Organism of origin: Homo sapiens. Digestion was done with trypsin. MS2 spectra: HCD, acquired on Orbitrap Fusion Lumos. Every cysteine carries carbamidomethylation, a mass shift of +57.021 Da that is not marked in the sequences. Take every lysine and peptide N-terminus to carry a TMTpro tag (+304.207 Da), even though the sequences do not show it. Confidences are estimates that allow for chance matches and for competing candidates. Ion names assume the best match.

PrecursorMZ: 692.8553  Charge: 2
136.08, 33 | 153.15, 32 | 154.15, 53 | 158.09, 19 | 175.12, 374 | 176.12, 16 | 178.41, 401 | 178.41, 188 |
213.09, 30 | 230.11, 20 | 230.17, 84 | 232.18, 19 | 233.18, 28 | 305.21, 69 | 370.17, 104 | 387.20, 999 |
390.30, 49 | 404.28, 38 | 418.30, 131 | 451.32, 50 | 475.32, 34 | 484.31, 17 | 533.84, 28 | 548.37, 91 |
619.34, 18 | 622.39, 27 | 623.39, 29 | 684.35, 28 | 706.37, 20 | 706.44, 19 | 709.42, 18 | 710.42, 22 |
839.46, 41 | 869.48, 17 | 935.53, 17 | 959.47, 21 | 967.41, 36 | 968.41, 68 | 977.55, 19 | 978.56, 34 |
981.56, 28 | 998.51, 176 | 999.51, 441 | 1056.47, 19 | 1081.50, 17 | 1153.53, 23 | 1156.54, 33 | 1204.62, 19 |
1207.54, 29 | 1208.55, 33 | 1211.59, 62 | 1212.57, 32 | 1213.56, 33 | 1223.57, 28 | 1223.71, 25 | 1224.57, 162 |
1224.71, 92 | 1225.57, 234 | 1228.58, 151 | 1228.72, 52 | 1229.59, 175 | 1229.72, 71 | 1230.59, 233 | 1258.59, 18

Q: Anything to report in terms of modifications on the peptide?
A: No modification to report.

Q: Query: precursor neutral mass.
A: The expression (m/z − 1.00728) × 2 evaluates to 1383.696 Da.

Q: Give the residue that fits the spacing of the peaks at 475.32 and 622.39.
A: Spacing 147.07 -> phenylalanine (F), residue mass 147.07.

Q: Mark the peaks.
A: {"y1-NH3": 158.09, "y1": 175.12, "cleaved tag": 305.21, "y3-NH3": 370.17, "y3": 387.20, "a1": 390.30, "b1": 418.30, "b2": 475.32, "b3": 622.39, "b4": 709.42, "y9": 967.41, "b7": 998.51}

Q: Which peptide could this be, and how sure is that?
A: LGFSSSDPDR
Est. probability: 0.95

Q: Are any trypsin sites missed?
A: Missed cleavages: none.

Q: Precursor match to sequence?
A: The theoretical m/z is 692.8550, which gives an error of +0.4 ppm.

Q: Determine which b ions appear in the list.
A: b1, b2, b3, b4 and b7.

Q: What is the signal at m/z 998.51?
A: Assignment for m/z 998.51: b7, i.e. the first 7 residues (LGFSSSD), charge 1+.